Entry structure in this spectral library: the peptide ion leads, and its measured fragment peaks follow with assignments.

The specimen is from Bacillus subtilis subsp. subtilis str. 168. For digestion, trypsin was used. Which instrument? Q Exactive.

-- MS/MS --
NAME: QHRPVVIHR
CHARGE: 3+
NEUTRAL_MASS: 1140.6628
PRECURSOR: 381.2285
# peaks
101.071 | 5 [a1+]
102.055 | 13
104.053 | 6
110.072 | 82 [immonium H]
112.087 | 17 [immonium R-NH3]
115.087 | 7
129.102 | 55
130.087 | 31
147.113 | 36
155.093 | 5
156.593 | 5 [y2++]
157.061 | 8
157.109 | 10 [y1-H2O+]
158.092 | 10 [y1-NH3+]
167.082 | 24
169.133 | 21
175.119 | 100 [y1+]
203.067 | 6
210.111 | 5
211.453 | 11
220.119 | 10
221.104 | 13
232.141 | 10
235.083 | 5
240.134 | 7
248.114 | 6 [b2-H2O+]
249.098 | 13 [b2-NH3+]
252.145 | 7
258.145 | 21
271.152 | 7
286.675 | 8
294.167 | 10 [y2-H2O+]
295.150 | 12 [y2-NH3+]
301.166 | 12 [b5-NH3++]
312.178 | 48 [y2+]
350.211 | 5
357.243 | 5
363.179 | 6
384.234 | 13
385.237 | 24
387.189 | 6
405.198 | 24 [b3-NH3+]
425.262 | 72 [y3+]
456.312 | 9
457.315 | 11
483.305 | 8
484.307 | 15
485.310 | 17
501.205 | 15
524.331 | 34 [y4+]
573.326 | 75
586.355 | 13
601.323 | 28 [b5-NH3+]
613.348 | 10
614.351 | 30
623.397 | 5 [y5+]
672.398 | 6
699.405 | 5 [b6-H2O+]
700.387 | 9 [b6-NH3+]
720.448 | 16 [y6+]
760.455 | 47
812.479 | 7
1013.610 | 16 [y8+]
1123.656 | 22
Probability correct: 99%

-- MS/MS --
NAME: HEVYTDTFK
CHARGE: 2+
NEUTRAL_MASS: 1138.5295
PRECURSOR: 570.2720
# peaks
110.072 | 100 [immonium H]
120.081 | 36 [immonium F]
125.287 | 5
129.103 | 37 [y1-H2O+]
130.087 | 24 [y1-NH3+]
147.113 | 45 [y1+]
175.119 | 5
192.068 | 6
195.087 | 8
211.571 | 12
216.256 | 5
226.154 | 5
239.114 | 6 [a2+]
244.165 | 41
249.100 | 7 [b2-H2O+]
267.109 | 23 [b2+]
290.161 | 6
294.182 | 6 [y2+]
305.016 | 9
364.570 | 6
366.180 | 10 [b3+]
395.230 | 11 [y3+]
510.923 | 5
559.466 | 7
873.426 | 10
1002.482 | 7 [y8+]
Probability correct: 99%

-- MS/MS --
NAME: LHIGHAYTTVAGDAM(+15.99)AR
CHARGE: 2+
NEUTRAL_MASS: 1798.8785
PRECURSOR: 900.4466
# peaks
110.072 | 11 [immonium H]
166.062 | 10
175.119 | 6 [y1+]
178.135 | 2
178.228 | 2
195.088 | 3 [internal-GH]
209.103 | 4 [internal-HA]
223.156 | 11 [a2+]
234.125 | 11
251.151 | 100 [b2+]
290.163 | 3
308.172 | 11 [internal-HIG]
325.200 | 3
336.170 | 15
364.235 | 40 [b3+]
379.210 | 8 [internal-IGHA]
400.230 | 15 [y4-CH4SO+]
421.255 | 12 [b4+]
445.236 | 2
464.230 | 14 [y4+]
530.319 | 4 [a5+]
542.276 | 3
558.315 | 14 [b5+]
601.359 | 4 [a6+]
629.354 | 15 [b6+]
636.280 | 4 [y6+]
643.312 | 4 [y7-CH4SO+]
707.310 | 7 [y7+]
775.379 | 3 [y15++]
792.413 | 5 [b7+]
806.385 | 2 [y8+]
843.440 | 6
859.936 | 3
868.445 | 16 [parent-CH4SO++]
907.424 | 6 [y9+]
938.344 | 2
944.486 | 12 [y10-CH4SO+]
1008.472 | 10 [y10+]
1083.934 | 2
1107.548 | 18 [y11-CH4SO+]
1171.540 | 15 [y11+]
1178.575 | 19 [y12-CH4SO+]
1242.580 | 16 [y12+]
1315.648 | 5 [y13-CH4SO+]
1372.656 | 12 [y14-CH4SO+]
1374.641 | 3
1378.384 | 3
1379.639 | 4 [y13+]
1436.670 | 9 [y14+]
1485.744 | 9 [y15-CH4SO+]
Probability correct: 99%

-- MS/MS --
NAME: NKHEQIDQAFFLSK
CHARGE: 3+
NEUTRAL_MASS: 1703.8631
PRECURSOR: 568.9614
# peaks
101.072 | 13 [immonium Q]
102.055 | 25 [immonium E]
104.053 | 6
110.072 | 39 [immonium H]
114.092 | 6
120.081 | 100 [immonium F]
129.102 | 86 [y1-H2O+]
130.050 | 6
130.087 | 28 [y1-NH3+]
136.076 | 24
143.119 | 10
147.113 | 45 [y1+]
157.134 | 11
159.077 | 8
159.091 | 7
175.072 | 10
175.120 | 11
185.056 | 7
185.165 | 12
186.124 | 8
197.127 | 9
199.181 | 28
201.123 | 8
203.067 | 7
204.135 | 11
211.770 | 16
216.134 | 11 [y2-H2O+]
219.150 | 45
224.041 | 10
226.119 | 9 [b2-NH3+]
229.120 | 7
231.124 | 9
234.145 | 41 [y2+]
244.094 | 11
247.144 | 23
267.109 | 7
267.149 | 7
291.168 | 7
347.230 | 12 [y3+]
348.192 | 11 [y6-NH3++]
353.189 | 12
360.196 | 9
361.702 | 14
362.196 | 10 [b3-H2O+]
366.180 | 14 [internal-AFF]
417.218 | 18
440.232 | 7
494.303 | 22 [y4+]
518.269 | 25
541.287 | 9
620.279 | 11 [b5-NH3+]
636.370 | 8
637.305 | 15 [b5+]
641.363 | 26 [y5+]
704.350 | 19
712.399 | 17 [y6+]
791.384 | 24
806.480 | 8
840.458 | 9 [y7+]
853.400 | 9
892.428 | 42
910.408 | 14
955.493 | 8 [y8+]
1022.508 | 12
Probability correct: 99%

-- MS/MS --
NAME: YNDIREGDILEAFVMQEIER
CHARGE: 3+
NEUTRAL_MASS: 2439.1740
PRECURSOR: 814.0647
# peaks
102.056 | 10 [immonium E]
104.053 | 6 [immonium M]
114.053 | 4
120.081 | 72 [immonium F]
129.102 | 10
136.076 | 53 [immonium Y]
147.113 | 8
155.117 | 7
173.093 | 5
175.119 | 35 [y1+]
179.007 | 4
182.044 | 11
183.150 | 5
185.165 | 5
186.974 | 4
191.118 | 11 [internal-AF-CO]
201.123 | 21
219.112 | 8 [internal-AF]
219.149 | 10
243.134 | 17 [internal-LE]
258.109 | 5 [internal-QE]
263.070 | 10
278.114 | 8 [b2+]
284.196 | 6
296.197 | 20
300.192 | 8
304.162 | 16 [y2+]
305.020 | 8
314.170 | 5 [internal-LEA]
314.207 | 8
353.219 | 10
371.230 | 6
389.150 | 4 [internal-MQE]
417.244 | 18 [y3+]
466.297 | 8
546.289 | 19 [y4+]
657.311 | 6 [y5-NH3+]
674.348 | 37 [y5+]
805.385 | 100 [y6+]
881.411 | 10 [y15-NH3++]
882.406 | 17
904.455 | 64 [y7+]
963.415 | 50 [b8+]
1028.468 | 28
1051.524 | 56 [y8+]
1076.510 | 44 [b9+]
1122.568 | 33 [y9+]
1142.554 | 10
1179.590 | 8
1189.580 | 8 [b10+]
1213.586 | 36
1251.607 | 28 [y10+]
1318.611 | 12 [b11+]
1389.653 | 11 [b12+]
1390.673 | 8
Probability correct: 99%

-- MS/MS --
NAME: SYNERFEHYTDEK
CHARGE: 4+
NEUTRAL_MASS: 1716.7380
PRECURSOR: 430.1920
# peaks
102.056 | 5 [immonium E]
110.072 | 27 [immonium H]
119.050 | 4
120.081 | 20 [immonium F]
129.066 | 3
129.103 | 74 [y1-H2O+]
130.087 | 16 [y1-NH3+]
136.076 | 66 [immonium Y]
147.113 | 23 [y1+]
157.134 | 3
159.077 | 9
160.076 | 3
173.129 | 7
175.120 | 6
178.086 | 9
185.165 | 100
187.072 | 4
187.145 | 5
192.069 | 4
201.087 | 11
210.813 | 6
213.160 | 34
215.140 | 5
223.108 | 58 [a2+]
240.098 | 11
240.134 | 9
242.186 | 3
243.134 | 5
258.145 | 39 [y2-H2O+]
272.125 | 8
276.156 | 34 [y2+]
288.204 | 6
300.156 | 4
360.030 | 3
371.193 | 4
375.224 | 5
385.205 | 3
391.182 | 3 [y3+]
417.246 | 4
438.249 | 3
446.262 | 7
474.721 | 8
488.718 | 3
489.217 | 3
492.231 | 5 [y4+]
517.299 | 22
616.326 | 11
617.326 | 36
628.330 | 8
646.339 | 78
655.290 | 5 [y5+]
674.385 | 4
676.308 | 8
746.396 | 3
759.424 | 30
785.368 | 9
813.357 | 6
813.368 | 9
839.366 | 3
841.456 | 10
976.426 | 3
1192.503 | 8
1355.559 | 3
1467.659 | 4 [y11+]
Probability correct: 99%